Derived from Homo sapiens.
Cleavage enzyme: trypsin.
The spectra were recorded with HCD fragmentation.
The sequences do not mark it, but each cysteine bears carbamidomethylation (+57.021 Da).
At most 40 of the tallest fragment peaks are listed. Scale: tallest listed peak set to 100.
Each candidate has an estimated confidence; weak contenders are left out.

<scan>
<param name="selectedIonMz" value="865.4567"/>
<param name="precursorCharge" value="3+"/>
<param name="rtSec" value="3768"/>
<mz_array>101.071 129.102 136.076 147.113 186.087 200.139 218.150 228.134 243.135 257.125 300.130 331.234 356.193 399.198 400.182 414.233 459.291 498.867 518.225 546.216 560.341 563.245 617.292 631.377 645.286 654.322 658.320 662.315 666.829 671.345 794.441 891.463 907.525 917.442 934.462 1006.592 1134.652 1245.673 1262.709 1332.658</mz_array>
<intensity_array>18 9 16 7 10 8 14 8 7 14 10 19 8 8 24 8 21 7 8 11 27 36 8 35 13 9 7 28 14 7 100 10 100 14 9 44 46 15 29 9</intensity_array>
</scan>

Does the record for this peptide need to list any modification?
Yes. Modification list: carbamylation on K8.

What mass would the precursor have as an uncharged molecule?
It is 2593.348 Da, since (m/z − 1.00728) × 3 gives that value.

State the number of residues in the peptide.
It contains 24 residues.

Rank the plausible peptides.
{"VGNEYVTK[+43.0058]GQNVQQVIYATGALAK": "99%"}

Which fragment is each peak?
[(101.071, "imm. Q"), (129.102, "a2"), (136.076, "imm. Y"), (147.113, "y1"), (186.087, "int(GQ)"), (200.139, "y2-H2O"), (218.150, "y2"), (228.134, "int(VQ)"), (257.125, "int(QQ)"), (300.130, "int(GQN)"), (331.234, "y3"), (356.193, "int(VQQ)"), (399.198, "int(GQNV)"), (400.182, "b4"), (459.291, "y5"), (546.216, "b5-NH3"), (560.341, "y6"), (563.245, "b5"), (617.292, "b11^2"), (631.377, "y7"), (645.286, "b6-NH3"), (658.320, "b12-NH3^2"), (662.315, "b6"), (666.829, "b12^2"), (794.441, "y8"), (907.525, "y9"), (917.442, "b8-NH3"), (934.462, "b8"), (1006.592, "y10"), (1134.652, "y11"), (1245.673, "y12-NH3"), (1262.709, "y12"), (1332.658, "b12")]

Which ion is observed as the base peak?
For m/z 907.525, the assignment is y9: the last 9 residues (IYATGALAK), charge 1+.

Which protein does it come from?
Myosin-7 (MYH7, P12883), residues 406 to 429.

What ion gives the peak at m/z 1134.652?
m/z 1134.652 = y11; the last 11 residues (QVIYATGALAK), charge 1+.